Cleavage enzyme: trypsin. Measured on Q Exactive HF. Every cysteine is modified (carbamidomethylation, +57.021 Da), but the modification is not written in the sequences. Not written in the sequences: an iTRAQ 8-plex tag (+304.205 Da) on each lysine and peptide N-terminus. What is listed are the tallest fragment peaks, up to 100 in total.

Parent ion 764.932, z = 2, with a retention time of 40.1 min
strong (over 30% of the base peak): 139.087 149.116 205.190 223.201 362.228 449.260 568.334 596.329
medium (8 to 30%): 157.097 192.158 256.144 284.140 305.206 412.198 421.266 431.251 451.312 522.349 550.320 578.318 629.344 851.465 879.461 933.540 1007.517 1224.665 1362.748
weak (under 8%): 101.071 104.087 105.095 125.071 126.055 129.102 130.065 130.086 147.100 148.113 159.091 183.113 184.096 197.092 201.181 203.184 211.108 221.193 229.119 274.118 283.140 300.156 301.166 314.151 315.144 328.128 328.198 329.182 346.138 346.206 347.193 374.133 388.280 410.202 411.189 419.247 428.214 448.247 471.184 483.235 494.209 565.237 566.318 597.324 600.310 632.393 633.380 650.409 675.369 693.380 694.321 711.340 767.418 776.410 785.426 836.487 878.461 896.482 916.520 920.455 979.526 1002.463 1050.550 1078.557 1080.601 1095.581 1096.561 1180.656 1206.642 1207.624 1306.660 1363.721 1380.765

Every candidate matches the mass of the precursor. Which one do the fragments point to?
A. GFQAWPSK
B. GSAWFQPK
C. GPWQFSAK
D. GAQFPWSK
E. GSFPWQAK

GSFPWQAK (E). Totals of matched b and y ions: 3 for A, 5 for B, 5 for C, 3 for D and 13 for E.

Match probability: 90%
Fragment annotation:
imm Q	101.071
imm W	159.091
b1	362.228
a2	421.266
b2-H2O	431.251
b2	449.260
y1	451.312
y2	522.349
a3	568.334
b3-H2O	578.318
b3	596.329
y3-H2O	632.393
y3-NH3	633.380
y3	650.409
b4-H2O	675.369
b4	693.380
y4	836.487
a5	851.465
b5	879.461
y5-NH3	916.520
y5	933.540
a6	979.526
b6	1007.517
a7	1050.550
b7	1078.557
y6	1080.601